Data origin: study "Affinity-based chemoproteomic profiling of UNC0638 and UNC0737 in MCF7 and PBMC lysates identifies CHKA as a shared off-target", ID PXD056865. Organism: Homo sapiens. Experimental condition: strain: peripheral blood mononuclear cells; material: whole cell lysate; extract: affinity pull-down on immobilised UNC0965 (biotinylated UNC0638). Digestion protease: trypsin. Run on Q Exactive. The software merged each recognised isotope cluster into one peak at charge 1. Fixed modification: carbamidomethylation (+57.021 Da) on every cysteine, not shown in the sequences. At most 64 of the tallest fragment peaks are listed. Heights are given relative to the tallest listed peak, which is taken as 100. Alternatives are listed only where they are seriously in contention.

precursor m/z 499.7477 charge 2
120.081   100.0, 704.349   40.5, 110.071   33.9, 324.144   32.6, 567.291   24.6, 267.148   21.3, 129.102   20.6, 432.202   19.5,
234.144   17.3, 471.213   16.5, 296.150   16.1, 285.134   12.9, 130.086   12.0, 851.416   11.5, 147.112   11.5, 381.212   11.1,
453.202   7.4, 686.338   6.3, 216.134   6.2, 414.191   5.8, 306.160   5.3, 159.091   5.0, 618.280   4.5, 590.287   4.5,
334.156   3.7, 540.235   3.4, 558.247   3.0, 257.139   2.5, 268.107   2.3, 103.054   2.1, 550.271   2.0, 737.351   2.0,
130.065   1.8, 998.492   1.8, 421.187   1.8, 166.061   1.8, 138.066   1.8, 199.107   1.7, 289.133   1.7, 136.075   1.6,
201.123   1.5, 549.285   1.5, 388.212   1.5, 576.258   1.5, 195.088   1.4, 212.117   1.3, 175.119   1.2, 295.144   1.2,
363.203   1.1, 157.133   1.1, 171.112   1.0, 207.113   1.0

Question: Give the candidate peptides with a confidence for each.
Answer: FFHWFSK
Certainty: very high
Lower-ranked matches: -

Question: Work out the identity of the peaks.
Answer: 147.112 y1, 234.144 y2, 381.212 y3, 567.291 y4, 704.349 y5, 851.416 y6, 295.144 b2, 432.202 b3, 618.280 b4, 129.102 y1-H2O, 130.086 y1-NH3, 216.134 y2-H2O, 363.203 y3-H2O, 549.285 y4-H2O, 686.338 y5-H2O, 414.191 b3-H2O, 267.148 a2, 590.287 a4, 998.492 parent, 257.139 internal FH-CO, 285.134 internal FH, 296.150 internal HW-CO, 306.160 internal WF-CO, 324.144 internal HW, 334.156 internal WF, 421.187 internal WFS, 471.213 internal FHW, 558.247 internal HWFS, 110.071 immonium H, 120.081 immonium F, 159.091 immonium W